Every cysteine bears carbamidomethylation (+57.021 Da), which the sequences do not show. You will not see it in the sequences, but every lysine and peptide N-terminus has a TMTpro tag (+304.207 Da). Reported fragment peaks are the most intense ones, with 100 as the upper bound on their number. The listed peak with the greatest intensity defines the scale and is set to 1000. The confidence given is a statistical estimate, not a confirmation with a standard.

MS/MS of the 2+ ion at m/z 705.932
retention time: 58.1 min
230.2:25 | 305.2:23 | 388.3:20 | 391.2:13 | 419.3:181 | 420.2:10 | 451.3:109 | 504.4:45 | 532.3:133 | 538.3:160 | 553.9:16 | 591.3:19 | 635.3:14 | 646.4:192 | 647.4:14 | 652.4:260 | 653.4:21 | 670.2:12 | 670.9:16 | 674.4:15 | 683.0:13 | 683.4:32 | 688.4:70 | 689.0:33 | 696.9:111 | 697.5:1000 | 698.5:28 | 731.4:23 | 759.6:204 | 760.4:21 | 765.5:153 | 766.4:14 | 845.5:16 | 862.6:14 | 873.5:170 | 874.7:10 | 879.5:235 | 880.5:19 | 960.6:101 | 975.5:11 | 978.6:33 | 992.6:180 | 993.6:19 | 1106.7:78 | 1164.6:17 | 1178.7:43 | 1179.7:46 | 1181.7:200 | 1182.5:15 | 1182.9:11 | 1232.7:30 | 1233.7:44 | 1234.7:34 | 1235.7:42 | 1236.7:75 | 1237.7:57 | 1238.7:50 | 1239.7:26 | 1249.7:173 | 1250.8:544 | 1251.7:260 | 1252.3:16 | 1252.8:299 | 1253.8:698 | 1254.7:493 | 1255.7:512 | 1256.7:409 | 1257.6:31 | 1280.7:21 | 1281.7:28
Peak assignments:
y(1) +K: 451.3
y(2) +S: 538.3
y(3) +N: 652.4
y(4) +L: 765.5
y(5) +N: 879.5
y(6) +L: 992.6
b(1) +N: 419.3
b(2) +L: 532.3
b(3) +N: 646.4
b(4) +L: 759.6
b(5) +N: 873.5
b(6) +S: 960.6
a(2): 504.4
a(4): 731.4
parent-H2O 2+: 696.9
b(1) 13C: 420.2
b(3) 13C: 647.4
y(3) 13C: 653.4
b(4) 13C: 760.4
y(4) 13C: 766.4
y(5) 13C: 880.5
y(6) 13C: 993.6
Best match: NLNLNSK
How sure: 99%
Modified residues: only the fixed ones | Matched intensity: 29% | Bonds covered: 6 of 6 | Protein: D-alanyl-D-alanine carboxypeptidase (KY5_4136c, A0A291QCF1) | Location: 85-91 | Organism: Streptomyces formicae

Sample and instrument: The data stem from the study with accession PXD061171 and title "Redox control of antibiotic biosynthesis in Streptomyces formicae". Material from Streptomyces formicae was analysed. Conditions of this sample: material: whole-cell biomass; medium: SFM agar; time: 5 days growth. Cleavage enzyme: trypsin. Fragment spectra were generated by CID and measured on Orbitrap Eclipse. Fragment m/z values are accurate only to about 0.5.